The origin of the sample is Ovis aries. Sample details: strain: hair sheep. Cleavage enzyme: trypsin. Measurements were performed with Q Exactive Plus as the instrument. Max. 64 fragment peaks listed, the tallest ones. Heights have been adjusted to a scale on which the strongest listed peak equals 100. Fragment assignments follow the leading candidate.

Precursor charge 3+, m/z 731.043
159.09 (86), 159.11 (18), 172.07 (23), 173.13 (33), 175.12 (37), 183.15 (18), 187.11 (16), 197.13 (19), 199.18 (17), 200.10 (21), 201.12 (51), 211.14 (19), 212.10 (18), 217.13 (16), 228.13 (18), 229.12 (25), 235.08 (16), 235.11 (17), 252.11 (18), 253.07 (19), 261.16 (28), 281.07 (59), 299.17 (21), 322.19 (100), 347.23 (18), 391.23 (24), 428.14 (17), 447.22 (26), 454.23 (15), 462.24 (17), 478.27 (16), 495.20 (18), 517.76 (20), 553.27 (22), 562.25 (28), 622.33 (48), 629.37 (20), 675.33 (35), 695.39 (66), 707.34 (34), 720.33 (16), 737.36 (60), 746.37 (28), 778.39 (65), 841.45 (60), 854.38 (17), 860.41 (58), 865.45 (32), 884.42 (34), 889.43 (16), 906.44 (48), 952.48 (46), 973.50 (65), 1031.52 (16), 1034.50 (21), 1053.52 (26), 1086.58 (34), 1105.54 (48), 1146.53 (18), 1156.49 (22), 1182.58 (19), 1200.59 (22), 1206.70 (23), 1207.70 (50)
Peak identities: [(261.16, "y2"), (299.17, "internal-INA"), (447.22, "y4"), (495.20, "internal-HNNE"), (517.76, "b9^2"), (553.27, "b10^2"), (562.25, "y5"), (675.33, "y6"), (707.34, "b6"), (746.37, "y7"), (778.39, "b7"), (860.41, "y8"), (889.43, "b8-NH3"), (906.44, "b8"), (973.50, "y9"), (1034.50, "b9"), (1086.58, "y10"), (1105.54, "b10")]
Best hit: LVHNNEAQQAIINALDDANK
Posterior probability: 99%
Modified residues: none; Formula: C92H151N29O33; Matched intensity: 31%; Observed mass: 2190.107 Da; Residues whose order the peaks leave open: L1-E6, D17-A18, N19-K20